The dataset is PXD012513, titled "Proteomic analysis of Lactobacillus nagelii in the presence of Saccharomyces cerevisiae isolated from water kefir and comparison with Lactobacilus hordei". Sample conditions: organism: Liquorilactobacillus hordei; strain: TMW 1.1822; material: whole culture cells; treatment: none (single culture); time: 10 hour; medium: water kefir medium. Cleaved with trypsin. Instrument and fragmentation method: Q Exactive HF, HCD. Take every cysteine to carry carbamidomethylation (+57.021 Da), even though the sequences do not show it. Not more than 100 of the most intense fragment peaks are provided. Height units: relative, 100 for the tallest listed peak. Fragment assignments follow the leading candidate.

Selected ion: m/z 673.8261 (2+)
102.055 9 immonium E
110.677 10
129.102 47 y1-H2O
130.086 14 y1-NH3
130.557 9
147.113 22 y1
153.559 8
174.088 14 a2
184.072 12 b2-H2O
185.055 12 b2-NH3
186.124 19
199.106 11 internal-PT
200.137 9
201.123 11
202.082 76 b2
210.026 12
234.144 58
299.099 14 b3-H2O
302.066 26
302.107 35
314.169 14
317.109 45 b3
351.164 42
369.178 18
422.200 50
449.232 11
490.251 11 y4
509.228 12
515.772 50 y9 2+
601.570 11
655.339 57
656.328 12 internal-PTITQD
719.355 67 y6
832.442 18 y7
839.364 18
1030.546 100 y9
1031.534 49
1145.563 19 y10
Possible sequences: {"NSDPTITQDEVK": 0.99}
Mods: none; Formula: C55H91N15O24; Precursor mass error: +1.1 ppm; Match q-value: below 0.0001; Organism: Liquorilactobacillus hordei; Neutral mass: 1345.638 Da